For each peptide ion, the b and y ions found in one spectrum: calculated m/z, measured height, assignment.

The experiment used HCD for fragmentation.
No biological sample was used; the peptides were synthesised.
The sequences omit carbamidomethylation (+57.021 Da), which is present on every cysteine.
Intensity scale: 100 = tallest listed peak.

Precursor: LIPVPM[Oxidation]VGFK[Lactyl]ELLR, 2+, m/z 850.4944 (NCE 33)
[639.350, 100] = y10^2
[1277.692, 41] = y10
[934.536, 34] = y7
[1033.604, 33] = y8
[175.119, 18] = y1
[227.175, 16] = b2
[1473.813, 11] = y12
[1180.639, 8] = y9
[730.446, 8] = y5
[324.228, 5] = b3
[877.514, 4] = y6
[401.287, 3] = y3
[737.410, 3] = y12^2
[288.203, 3] = y2
[530.330, 3] = y4
[688.884, 3] = y11^2

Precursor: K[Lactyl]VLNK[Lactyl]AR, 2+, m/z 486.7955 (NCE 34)
[673.399, 100] = y5
[772.468, 24] = y6
[560.315, 21] = y4
[175.119, 18] = y1
[300.192, 16] = b2
[246.156, 4] = y2
[413.276, 3] = b3
[446.272, 3] = y3

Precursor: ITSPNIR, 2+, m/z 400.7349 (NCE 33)
[586.331, 100] = y5
[687.378, 98] = y6
[175.119, 87] = y1
[499.299, 48] = y4
[250.153, 17] = y4^2
[288.203, 13] = y2
[402.246, 13] = y3
[215.139, 13] = b2
[344.193, 3] = y6^2

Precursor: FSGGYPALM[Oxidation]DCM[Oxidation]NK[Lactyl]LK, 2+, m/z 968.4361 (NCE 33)
[235.108, 100] = b2
[793.388, 18] = b8
[147.113, 15] = y1
[349.151, 8] = b4
[574.356, 4] = y4
[260.197, 4] = y2
[460.313, 4] = y3

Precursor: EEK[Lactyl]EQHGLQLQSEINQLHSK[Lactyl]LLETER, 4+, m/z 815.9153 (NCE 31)
[934.989, 100] = y15^2
[175.119, 51] = y1
[826.952, 37] = y13^2
[1184.627, 35] = y9
[770.410, 25] = y12^2
[576.270, 24] = b9^2
[1055.561, 24] = y17^2
[1047.568, 23] = y8
[405.209, 20] = y3
[891.473, 20] = y14^2
[632.812, 19] = b10^2
[999.019, 19] = y16^2
[647.336, 18] = y5
[512.241, 16] = b8^2
[592.817, 15] = y9^2
[1151.533, 14] = b9
[960.536, 14] = y7
[1023.474, 13] = b8
[534.252, 12] = y4
[1297.711, 12] = y10
[760.420, 11] = y6
[459.209, 11] = b3
[259.092, 10] = b2
[1001.523, 10] = y24^3
[713.388, 9] = y11^2
[934.818, 9] = y23^3
[1029.514, 9] = b25^3
[666.348, 8] = y16^3
[304.162, 8] = y2
[1264.617, 7] = b10
[910.390, 6] = b7
[1539.812, 6] = y12
[740.357, 5] = b12^2
[455.699, 5] = b7^2
[649.359, 5] = y10^2
[918.442, 4] = b15^2
[1119.590, 4] = y18^2
[422.210, 3] = b10^3
[427.188, 3] = b6^2
[849.117, 3] = y21^3
[433.242, 2] = y10^3
[891.803, 2] = y22^3
[872.108, 2] = b21^3
[1039.013, 2] = b17^2
[804.879, 1] = b13^2
[1273.172, 1] = y21^2
[861.421, 1] = b14^2
[1392.675, 1] = b11
[1204.643, 1] = y20^2
[1425.770, 1] = y11
[1652.897, 1] = y13
[304.135, 1] = b7^3